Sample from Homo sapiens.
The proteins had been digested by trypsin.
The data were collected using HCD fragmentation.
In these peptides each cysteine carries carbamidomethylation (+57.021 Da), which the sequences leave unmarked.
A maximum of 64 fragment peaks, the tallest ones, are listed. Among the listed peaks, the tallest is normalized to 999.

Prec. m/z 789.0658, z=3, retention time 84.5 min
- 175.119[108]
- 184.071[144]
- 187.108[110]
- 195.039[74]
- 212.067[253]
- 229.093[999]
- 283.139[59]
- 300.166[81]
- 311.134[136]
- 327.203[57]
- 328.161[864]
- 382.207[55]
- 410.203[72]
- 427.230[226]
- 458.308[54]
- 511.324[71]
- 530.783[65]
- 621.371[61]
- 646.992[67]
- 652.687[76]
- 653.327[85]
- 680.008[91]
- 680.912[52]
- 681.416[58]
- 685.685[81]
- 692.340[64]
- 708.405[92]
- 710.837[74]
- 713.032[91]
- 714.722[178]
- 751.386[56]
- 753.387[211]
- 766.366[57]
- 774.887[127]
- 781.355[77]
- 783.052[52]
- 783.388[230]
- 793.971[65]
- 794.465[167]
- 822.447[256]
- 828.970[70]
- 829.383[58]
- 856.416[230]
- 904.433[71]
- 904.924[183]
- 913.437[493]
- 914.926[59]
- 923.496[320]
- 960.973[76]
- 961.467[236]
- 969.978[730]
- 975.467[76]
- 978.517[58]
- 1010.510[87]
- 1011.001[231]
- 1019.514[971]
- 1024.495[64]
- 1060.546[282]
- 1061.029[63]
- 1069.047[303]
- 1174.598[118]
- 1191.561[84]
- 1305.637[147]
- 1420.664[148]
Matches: {"NNVVINYKDMNHTNSYGIIR": "high"}
Mods: none
Formula: C102H161N31O32S
Theoretical neutral mass: 2364.1645 Da
Intensity explained: 79%
Protein's organism: Homo sapiens
Order not shown by the fragments: G17-I19
Peak assignments: y1 175.119 | b2-NH3 212.067 | b2 229.093 | a3 300.166 | b3-NH3 311.134 | internal-VIN 327.203 | b3 328.161 | b4-NH3 410.203 | b4 427.230 | y4 458.308 | y5 621.371 | y17^3 680.008 | y6 708.405 | y12^2 710.837 | y18^3 713.032 | y13-NH3^2 766.366 | y13^2 774.887 | p-H2O^3 783.052 | p-NH3^3 783.388 | y7 822.447 | y14^2 856.416 | y15-H2O^2 904.433 | y15-NH3^2 904.924 | y15^2 913.437 | y8 923.496 | y16-H2O^2 960.973 | y16-NH3^2 961.467 | y16^2 969.978 | y17-H2O^2 1010.510 | y17-NH3^2 1011.001 | y17^2 1019.514 | b9 1060.546 | y18^2 1069.047 | y10 1174.598 | b11 1305.637 | y12 1420.664